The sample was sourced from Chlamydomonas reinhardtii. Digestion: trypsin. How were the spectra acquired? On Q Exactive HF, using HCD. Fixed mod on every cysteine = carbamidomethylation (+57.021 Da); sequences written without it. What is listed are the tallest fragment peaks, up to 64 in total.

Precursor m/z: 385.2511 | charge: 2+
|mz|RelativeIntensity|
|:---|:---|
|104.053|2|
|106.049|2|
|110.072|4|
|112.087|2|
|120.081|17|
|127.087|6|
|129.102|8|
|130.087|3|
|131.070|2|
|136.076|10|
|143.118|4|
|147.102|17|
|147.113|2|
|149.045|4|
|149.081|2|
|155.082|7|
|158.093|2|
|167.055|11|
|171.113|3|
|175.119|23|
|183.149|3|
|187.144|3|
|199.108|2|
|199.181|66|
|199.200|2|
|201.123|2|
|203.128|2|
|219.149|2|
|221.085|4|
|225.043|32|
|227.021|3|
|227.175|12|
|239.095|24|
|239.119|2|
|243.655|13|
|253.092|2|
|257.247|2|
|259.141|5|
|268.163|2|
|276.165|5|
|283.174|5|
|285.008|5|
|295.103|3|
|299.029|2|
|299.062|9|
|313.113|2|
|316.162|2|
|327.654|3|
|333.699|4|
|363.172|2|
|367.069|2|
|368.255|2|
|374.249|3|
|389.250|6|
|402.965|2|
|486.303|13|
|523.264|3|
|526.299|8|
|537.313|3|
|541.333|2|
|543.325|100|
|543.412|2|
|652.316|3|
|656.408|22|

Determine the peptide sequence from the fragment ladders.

The neutral mass of the precursor (m/z 385.2511, 2+) is 768.488 Da.

y series read C-terminus first; origin at water plus a proton (19.018):
y1 175.119: +156.101 = R
y2 276.165: +101.046 = T
y3 389.250: +113.085 = L/I
y4 486.303: +97.053 = P
y5 543.325: +57.022 = G
y6 656.408: +113.083 = L/I
Gap from the last y ion to MH+: 113.09 = L/I

For the matched peptide, LLGPLTR, the calculated mass is 768.486 Da. The masses do not tell L from I, so that choice is not read from the ladders.

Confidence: firm, 99%
Labelled peaks: Imm-R-NH3 112.087, int(GP-CO) 127.087, int(LG-CO) 143.118, int(GP) 155.082, y1-NH3+ 158.093, int(LG) 171.113, y1+ 175.119, a2+ 199.181, b2+ 227.175, y4++ 243.655, y2-NH3+ 259.141, int(LGP) 268.163, y2+ 276.165, y3+ 389.250, y4+ 486.303, y5-NH3+ 526.299, y5+ 543.325, y6+ 656.408